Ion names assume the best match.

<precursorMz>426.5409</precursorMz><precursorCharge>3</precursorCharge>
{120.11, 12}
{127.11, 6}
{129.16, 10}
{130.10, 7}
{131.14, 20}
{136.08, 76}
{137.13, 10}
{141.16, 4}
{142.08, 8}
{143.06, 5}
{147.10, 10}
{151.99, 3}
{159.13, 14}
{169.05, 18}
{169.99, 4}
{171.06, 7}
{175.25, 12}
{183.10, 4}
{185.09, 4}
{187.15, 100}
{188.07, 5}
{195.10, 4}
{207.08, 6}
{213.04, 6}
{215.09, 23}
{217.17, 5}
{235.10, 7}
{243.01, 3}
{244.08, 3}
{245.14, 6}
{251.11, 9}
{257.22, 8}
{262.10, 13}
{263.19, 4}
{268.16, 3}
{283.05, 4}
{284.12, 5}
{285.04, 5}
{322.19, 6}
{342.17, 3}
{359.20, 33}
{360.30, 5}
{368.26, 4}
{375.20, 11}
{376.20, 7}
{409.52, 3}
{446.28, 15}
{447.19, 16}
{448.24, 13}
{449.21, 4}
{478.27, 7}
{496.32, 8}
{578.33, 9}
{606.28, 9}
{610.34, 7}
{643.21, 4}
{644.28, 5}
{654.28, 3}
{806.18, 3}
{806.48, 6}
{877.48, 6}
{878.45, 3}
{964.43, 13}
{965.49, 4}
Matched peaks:
147.10,y(1) +K
262.10,y(2) +D
359.20,y(3) +P
496.32,y(4) +H
806.48,y(6) +YF
877.48,y(7) +A
964.43,y(8) +S
215.09,b(2) +VD
129.16,y(1)-H2O
245.14,y(2)-NH3
342.17,y(3)-NH3
478.27,y(4)-H2O
187.15,a(2)
120.11,imm F
136.08,imm Y
360.30,y(3)+i
878.45,y(7)+i
965.49,y(8)+i
Best match: VDVSAYFHPDK - high
Elemental formula: C59H84N14O18
Precursor error: -6.2 ppm
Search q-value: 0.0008

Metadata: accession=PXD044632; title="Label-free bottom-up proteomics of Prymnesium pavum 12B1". Sample species: Prymnesium parvum. Conditions of this sample: strain: 12B1; material: lyophilized cell pellet; extract: tryptic peptides (urea/SDS lysate). Proteins were subjected to digestion with trypsin. Precursors were fragmented using HCD; instrument: Orbitrap Fusion. Low-resolution MS/MS; allow 0.5 m/z on fragment masses.